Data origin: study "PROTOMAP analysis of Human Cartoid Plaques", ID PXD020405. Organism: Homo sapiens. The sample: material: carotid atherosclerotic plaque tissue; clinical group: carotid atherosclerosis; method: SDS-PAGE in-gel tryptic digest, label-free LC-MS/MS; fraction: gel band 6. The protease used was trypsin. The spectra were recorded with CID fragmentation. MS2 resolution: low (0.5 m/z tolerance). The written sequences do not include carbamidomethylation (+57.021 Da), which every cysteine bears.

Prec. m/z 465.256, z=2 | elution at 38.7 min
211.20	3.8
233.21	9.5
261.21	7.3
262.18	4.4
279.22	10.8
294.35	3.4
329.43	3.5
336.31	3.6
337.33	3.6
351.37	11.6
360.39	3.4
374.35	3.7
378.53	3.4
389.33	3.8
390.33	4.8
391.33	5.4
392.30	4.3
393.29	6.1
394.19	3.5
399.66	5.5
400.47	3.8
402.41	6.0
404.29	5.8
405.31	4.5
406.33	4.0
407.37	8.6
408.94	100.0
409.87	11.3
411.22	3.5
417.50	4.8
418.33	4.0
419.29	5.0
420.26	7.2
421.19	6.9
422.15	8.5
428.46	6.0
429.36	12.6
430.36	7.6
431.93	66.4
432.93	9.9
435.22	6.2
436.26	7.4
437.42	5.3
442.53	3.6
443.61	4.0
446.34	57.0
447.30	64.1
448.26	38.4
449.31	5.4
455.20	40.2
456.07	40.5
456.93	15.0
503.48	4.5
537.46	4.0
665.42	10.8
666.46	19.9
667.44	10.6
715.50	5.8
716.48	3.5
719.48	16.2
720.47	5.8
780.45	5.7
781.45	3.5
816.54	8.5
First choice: LAPKEESR (possible, 50%) or LPAKEESR (unlikely, 5%)
Observed mass: 928.497 Da
Explained peaks, taking the likeliest candidate: y3 391.33 | y7 816.54 | y7++ 408.94 | b4-NH3 393.29 | parent-H2O++ 456.07